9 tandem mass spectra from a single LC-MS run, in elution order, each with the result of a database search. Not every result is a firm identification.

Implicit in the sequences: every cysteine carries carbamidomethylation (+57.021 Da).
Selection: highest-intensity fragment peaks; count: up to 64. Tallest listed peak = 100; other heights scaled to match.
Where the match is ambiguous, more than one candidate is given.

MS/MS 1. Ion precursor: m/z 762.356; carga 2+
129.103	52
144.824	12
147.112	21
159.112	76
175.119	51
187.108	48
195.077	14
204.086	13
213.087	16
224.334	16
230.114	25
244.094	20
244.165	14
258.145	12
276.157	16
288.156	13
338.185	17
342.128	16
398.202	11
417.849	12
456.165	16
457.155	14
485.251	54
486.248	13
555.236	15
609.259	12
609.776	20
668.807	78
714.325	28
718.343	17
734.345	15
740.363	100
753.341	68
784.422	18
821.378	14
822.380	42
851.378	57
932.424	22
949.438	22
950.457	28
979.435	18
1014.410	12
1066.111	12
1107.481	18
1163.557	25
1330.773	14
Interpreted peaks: 175.12 = y1 +R; 338.19 = y2 +Y; 485.25 = y3 +F; 714.33 = y5 +ND; 851.38 = y6 +H; 979.44 = y7 +Q; 1107.48 = y8 +Q; 668.81 = y10^2+ +TQ; 718.34 = y11^2+ +V; 187.11 = b2 +SV; 288.16 = b3 +T; 609.78 = y9-NH3^2+; 398.20 = b4-H2O; 159.11 = a2; 753.34 = precursor-NH3^2+; 230.11 = int TQ
Plausible peptides:
1. SVTQQQHNDFYR with an M+1 precursor - near certain
Formula: C65H95N21O22
Measured neutral mass: 1522.697 Da (M+1 peak)

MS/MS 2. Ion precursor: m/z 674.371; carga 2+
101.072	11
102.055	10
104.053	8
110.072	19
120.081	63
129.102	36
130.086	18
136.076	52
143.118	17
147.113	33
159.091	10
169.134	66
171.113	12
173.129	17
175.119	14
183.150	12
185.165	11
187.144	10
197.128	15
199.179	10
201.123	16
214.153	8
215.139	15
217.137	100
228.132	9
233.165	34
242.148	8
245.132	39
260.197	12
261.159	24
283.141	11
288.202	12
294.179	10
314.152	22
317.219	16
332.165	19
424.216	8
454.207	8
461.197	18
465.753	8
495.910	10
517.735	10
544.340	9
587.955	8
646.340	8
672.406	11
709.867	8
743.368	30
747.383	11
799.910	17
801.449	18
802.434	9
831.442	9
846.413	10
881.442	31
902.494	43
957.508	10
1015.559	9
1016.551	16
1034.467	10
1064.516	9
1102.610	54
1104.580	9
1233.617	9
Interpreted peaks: 147.11 = y1 +K; 260.20 = y2 +L; 317.22 = y3 +G; 544.34 = y5 +NI; 672.41 = y6 +Q; 801.45 = y7 +E; 902.49 = y8 +T; 1102.61 = y10 +SL; 245.13 = b2 +IM; 332.17 = b3 +S; 129.10 = y1-H2O; 130.09 = y1-NH3; 314.15 = b3-H2O; 217.14 = a2; 101.07 = Imm-Q; 102.06 = Imm-E; 104.05 = Imm-M
Plausible peptides:
1. IMSLTEQNIGLK with an M+1 precursor - near certain
Formula: C58H103N15O19S
Measured neutral mass: 1346.727 Da (M+1 peak)

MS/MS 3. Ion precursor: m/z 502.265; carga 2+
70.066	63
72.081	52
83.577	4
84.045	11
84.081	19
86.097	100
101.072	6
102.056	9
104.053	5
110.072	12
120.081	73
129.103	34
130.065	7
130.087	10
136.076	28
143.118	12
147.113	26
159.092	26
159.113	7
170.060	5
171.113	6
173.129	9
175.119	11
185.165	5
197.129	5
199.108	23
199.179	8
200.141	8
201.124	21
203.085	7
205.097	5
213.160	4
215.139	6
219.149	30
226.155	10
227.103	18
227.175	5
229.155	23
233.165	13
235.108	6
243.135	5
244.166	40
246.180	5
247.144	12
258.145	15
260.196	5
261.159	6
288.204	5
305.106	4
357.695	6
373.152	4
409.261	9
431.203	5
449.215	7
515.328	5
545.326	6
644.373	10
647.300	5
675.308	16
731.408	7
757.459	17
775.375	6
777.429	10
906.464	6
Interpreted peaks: 147.11 = y1 +K; 244.17 = y2 +P; 777.43 = y6; 906.46 = y7 +E; 227.10 = b2 +PE; 129.10 = y1-H2O; 130.09 = y1-NH3; 226.16 = y2-H2O; 199.11 = a2; 235.11 = int FS; 70.07 = Imm-P; 84.05 = Imm-E-H2O; 84.08 = Imm-K-NH3; 86.10 = Imm-L/I; 102.06 = Imm-E; 120.08 = Imm-F; 159.09 = Imm-W
Plausible peptides:
1. PEFSWLPK - toss-up
Measured neutral mass: 1002.515 Da

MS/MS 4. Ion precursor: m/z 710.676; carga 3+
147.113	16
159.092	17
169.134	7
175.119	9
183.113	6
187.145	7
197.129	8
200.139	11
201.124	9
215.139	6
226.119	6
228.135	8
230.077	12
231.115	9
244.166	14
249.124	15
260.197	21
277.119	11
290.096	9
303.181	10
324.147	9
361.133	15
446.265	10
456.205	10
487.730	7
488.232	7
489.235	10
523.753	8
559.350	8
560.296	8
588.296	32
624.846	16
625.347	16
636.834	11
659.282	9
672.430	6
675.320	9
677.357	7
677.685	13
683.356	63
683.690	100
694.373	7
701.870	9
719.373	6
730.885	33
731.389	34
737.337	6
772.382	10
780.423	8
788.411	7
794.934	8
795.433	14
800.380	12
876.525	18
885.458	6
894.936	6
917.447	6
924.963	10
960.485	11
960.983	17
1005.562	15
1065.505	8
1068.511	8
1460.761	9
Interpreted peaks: 175.12 = y1 +R; 675.32 = y5; 788.41 = y6 +L; 917.45 = y7 +E; 324.15 = b6^2+; 523.75 = y8-H2O^2+; 487.73 = b9-H2O^2+; 159.09 = Imm-W; 488.23 = b9-H2O^2+ isotope
Plausible peptides:
1. HSDHVAMLTAFELWDQAR with an M+3 precursor - very likely
Formula: C94H139N27O28S
Measured neutral mass: 2129.006 Da (M+3 peak)

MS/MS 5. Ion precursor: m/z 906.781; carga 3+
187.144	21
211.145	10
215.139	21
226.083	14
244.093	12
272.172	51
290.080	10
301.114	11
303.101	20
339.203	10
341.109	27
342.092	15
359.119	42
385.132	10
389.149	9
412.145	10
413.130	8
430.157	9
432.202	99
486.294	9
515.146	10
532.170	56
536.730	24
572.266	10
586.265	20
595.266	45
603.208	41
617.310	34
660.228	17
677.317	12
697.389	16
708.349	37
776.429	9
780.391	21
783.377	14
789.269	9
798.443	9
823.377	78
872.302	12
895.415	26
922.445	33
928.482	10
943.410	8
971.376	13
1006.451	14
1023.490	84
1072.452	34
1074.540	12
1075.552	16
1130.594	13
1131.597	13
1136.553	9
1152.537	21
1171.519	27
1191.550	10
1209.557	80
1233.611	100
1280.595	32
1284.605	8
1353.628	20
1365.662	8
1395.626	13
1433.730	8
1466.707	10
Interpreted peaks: 780.39 = y7; 895.42 = y8 +N(+0.98); 1136.55 = y10 +IQ; 1233.61 = y11 +P; 617.31 = y11^2+; 1433.73 = y13 +SL; 783.38 = b7; 943.41 = b8 +C; 1072.45 = b9 +E; 536.73 = b9^2+; 1171.52 = b10 +V; 586.27 = b10^2+; 1284.61 = b11 +I; 1006.45 = y9-NH3; 1353.63 = b12-H2O; 677.32 = b12-H2O^2+; 1466.71 = b13-H2O; 301.11 = int QN(+0.98)G; 339.20 = int PIQ; 389.15 = int VCE
Plausible peptides:
1. ANHPYTVCEVISLPIQN(+0.98)GNDAYLK with an M+1 precursor - likely
Measured neutral mass: 2717.321 Da (M+1 peak)

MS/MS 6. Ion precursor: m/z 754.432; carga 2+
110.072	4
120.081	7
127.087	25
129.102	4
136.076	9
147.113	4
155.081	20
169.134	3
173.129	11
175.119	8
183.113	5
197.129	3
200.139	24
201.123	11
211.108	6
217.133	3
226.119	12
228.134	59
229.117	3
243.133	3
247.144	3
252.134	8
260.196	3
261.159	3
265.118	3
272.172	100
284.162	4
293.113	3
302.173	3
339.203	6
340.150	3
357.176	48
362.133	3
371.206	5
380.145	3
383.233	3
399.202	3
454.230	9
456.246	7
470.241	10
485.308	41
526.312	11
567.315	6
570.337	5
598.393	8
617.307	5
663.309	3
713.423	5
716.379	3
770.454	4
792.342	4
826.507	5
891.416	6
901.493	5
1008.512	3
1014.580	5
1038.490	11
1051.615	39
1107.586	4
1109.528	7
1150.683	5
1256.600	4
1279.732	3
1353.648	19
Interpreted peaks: 147.11 = y1 +K; 260.20 = y2 +L; 485.31 = y4 +PQ; 598.39 = y5 +I; 713.42 = y6 +D; 826.51 = y7 +I; 1051.62 = y9 +PQ; 526.31 = y9^2+; 1150.68 = y10 +V; 1279.73 = y11 +E; 228.13 = b2 +NL; 357.18 = b3 +E; 456.25 = b4 +V; 129.10 = y1-H2O; 211.11 = b2-NH3; 340.15 = b3-NH3; 200.14 = a2; 169.13 = int VP-CO; 197.13 = int VP; 201.12 = int EV-CO; 226.12 = int PQ; 229.12 = int EV; 243.13 = int LE; 339.20 = int PQI; 454.23 = int EVPQ; 567.32 = int PQIDI
Plausible peptides:
1. NLEVPQIDIPQLK with an M+1 precursor - near certain
Formula: C68H115N17O21
Measured neutral mass: 1506.849 Da (M+1 peak)

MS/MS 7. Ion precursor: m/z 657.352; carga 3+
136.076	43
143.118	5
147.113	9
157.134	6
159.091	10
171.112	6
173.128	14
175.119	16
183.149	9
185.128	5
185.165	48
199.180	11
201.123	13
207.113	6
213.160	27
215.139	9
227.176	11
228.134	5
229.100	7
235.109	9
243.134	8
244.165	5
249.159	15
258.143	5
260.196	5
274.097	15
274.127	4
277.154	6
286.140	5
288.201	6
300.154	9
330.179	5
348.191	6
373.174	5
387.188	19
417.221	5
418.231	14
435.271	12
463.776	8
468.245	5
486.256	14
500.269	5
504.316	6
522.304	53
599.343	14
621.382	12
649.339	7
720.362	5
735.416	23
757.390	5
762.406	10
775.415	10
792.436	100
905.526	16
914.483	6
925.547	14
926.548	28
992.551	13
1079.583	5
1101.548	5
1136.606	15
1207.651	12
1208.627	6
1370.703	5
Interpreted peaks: 175.12 = y1 +R; 288.20 = y2 +L; 435.27 = y3 +F; 522.30 = y4 +S; 735.42 = y6 +NV; 792.44 = y7 +G; 905.53 = y8 +L; 992.55 = y9 +S; 1079.58 = y10 +S; 1136.61 = y11 +G; 1207.65 = y12 +A; 1370.70 = y13 +Y; 213.16 = b2 +VL; 486.26 = b5 +SDA; 599.34 = b6 +I; 762.41 = b7 +Y; 775.42 = y7-NH3; 468.25 = b5-H2O; 185.17 = a2; 143.12 = int LG-CO; 157.13 = int AI-CO; 171.11 = int LG; 173.13 = int LS-CO; 185.13 = int AI; 201.12 = int LS; 207.11 = int YA-CO; 235.11 = int YA; 249.16 = int IY-CO; 258.14 = int SLG; 277.15 = int IY; 300.15 = int DAI; 348.19 = int AIY; 387.19 = int LSDA; 136.08 = Imm-Y
Plausible peptides:
1. VLSDAIYAGSSLGNVSFLR with an M+1 precursor - near certain
Formula: C88H141N23O28
Measured neutral mass: 1969.034 Da (M+1 peak)

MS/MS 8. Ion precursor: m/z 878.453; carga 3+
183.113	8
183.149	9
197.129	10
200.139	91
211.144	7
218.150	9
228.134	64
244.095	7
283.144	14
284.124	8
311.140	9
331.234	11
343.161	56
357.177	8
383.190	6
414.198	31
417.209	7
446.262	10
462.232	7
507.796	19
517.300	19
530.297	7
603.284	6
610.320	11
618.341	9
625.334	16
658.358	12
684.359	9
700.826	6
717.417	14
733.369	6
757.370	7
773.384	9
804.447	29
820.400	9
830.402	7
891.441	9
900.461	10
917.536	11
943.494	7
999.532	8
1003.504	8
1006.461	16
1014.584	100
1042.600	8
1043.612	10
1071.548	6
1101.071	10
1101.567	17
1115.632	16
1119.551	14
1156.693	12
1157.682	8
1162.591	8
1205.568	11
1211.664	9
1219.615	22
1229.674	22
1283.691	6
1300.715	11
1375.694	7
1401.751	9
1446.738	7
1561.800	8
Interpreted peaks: 218.15 = y2 +AK; 331.23 = y3 +L; 446.26 = y4 +D; 517.30 = y5 +A; 717.42 = y7 +SI; 804.45 = y8 +S; 917.54 = y9 +L; 1014.58 = y10 +P; 507.80 = y10^2+; 1115.63 = y11 +T; 1229.67 = y12 +N; 1300.72 = y13 +A; 1401.75 = y14 +T; 1561.80 = y15 +C; 228.13 = b2 +NI; 343.16 = b3 +D; 414.20 = b4 +A; 610.32 = b6 +PV; 773.38 = b7 +Y; 830.40 = b8 +G; 943.49 = b9 +L; 1071.55 = b10 +Q; 1211.66 = y12-H2O; 1283.69 = y13-NH3; 1003.50 = y19-NH3^2+; 1101.07 = y21-H2O^2+; 1101.57 = y21-NH3^2+; 200.14 = a2; 183.15 = int PL-CO; 197.13 = int PV; 211.14 = int PL; 284.12 = int DAP; 383.19 = int DAPV; 462.23 = int YGLQ; 530.30 = int PVYGL; 658.36 = int PVYGLQ
Plausible peptides:
1. NIDAPVYGLQCTANTPLSSIADLAK with an M+1 precursor - near certain
Formula: C114H186N30O39S
Measured neutral mass: 2632.337 Da (M+1 peak)

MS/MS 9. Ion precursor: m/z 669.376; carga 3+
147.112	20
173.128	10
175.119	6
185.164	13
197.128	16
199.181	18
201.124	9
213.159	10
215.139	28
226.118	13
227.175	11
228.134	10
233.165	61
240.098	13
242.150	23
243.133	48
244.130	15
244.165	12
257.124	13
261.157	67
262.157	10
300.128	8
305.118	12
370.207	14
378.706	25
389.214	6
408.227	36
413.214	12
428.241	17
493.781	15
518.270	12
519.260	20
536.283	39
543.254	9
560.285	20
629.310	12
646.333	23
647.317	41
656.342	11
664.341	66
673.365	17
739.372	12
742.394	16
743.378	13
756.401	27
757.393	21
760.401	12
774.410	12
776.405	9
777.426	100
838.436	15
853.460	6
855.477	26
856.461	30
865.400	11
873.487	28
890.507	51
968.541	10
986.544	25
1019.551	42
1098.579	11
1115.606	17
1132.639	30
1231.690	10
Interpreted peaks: 147.11 = y1 +K; 408.23 = y3 +FN; 536.28 = y4 +Q; 664.34 = y5 +Q; 777.43 = y6 +L; 389.21 = y6^2+; 890.51 = y7 +I; 1019.55 = y8 +E; 1132.64 = y9 +L; 1231.69 = y10 +V; 261.16 = b2 +FL; 560.29 = b5 +ANN; 673.37 = b6 +L; 774.41 = b7 +T; 873.49 = b8 +V; 1115.61 = b10 +LE; 244.13 = y2-NH3; 518.27 = y4-H2O; 519.26 = y4-NH3; 647.32 = y5-NH3; 760.40 = y6-NH3; 543.25 = b5-NH3; 656.34 = b6-NH3; 756.40 = b7-H2O; 757.39 = b7-NH3; 855.48 = b8-H2O; 856.46 = b8-NH3; 968.54 = b9-H2O; 1098.58 = b10-NH3; 233.17 = a2; 173.13 = int TV-CO; 185.16 = int VL-CO; 197.13 = int LT-H2O; 199.18 = int IL-CO; 201.12 = int TV; 213.16 = int VL; 215.14 = int LT; 227.18 = int IL; 228.13 = int NL; 242.15 = int LQ; 243.13 = int LE; 257.12 = int QQ; 300.13 = int ANN; 370.21 = int LQQ; 413.21 = int LANN
Plausible peptides:
1. FLANNLTVLEILQQFNK with an M+1 precursor - near certain
Formula: C93H149N23O26
Measured neutral mass: 2005.106 Da (M+1 peak)

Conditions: This one is from Psylliodes chrysocephalus. Recorded for this sample: material: whole body, adult females (pool of 4). Digestion was done with trypsin. Instrument: Q Exactive (fragmentation by HCD).